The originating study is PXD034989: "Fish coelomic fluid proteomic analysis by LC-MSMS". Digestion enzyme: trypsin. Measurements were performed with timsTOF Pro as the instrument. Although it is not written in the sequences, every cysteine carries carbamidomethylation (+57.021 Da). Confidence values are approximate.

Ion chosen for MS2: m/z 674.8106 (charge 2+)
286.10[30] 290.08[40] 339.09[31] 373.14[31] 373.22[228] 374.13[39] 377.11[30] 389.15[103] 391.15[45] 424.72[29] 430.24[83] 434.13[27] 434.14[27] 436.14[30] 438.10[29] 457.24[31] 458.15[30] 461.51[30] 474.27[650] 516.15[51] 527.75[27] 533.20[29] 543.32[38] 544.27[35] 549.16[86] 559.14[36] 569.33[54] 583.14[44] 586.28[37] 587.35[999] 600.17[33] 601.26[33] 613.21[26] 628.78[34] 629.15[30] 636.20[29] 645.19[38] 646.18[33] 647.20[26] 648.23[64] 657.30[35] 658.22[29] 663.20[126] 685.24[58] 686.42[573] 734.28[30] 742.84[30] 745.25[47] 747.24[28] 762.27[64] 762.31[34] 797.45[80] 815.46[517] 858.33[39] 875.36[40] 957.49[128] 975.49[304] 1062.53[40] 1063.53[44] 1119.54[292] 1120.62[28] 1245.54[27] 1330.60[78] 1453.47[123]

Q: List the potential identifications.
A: NDGSCEVITPTR
Match confidence: secure

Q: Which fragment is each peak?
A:
y3: 373.22
y4: 474.27
y5: 587.35
y6: 686.42
y7: 815.46
y8: 975.49
y9: 1062.53
y10: 1119.54
b4: 374.13
b6: 663.20
b7: 762.27
b8: 875.36
y4-NH3: 457.24
y7-H2O: 797.45
y8-H2O: 957.49
b5-H2O: 516.15
b6-H2O: 645.19
b6-NH3: 646.18
b7-NH3: 745.25
b8-NH3: 858.33
a7: 734.28
internal CE: 290.08
internal SCE: 377.11
internal CEV: 389.15
y9+i: 1063.53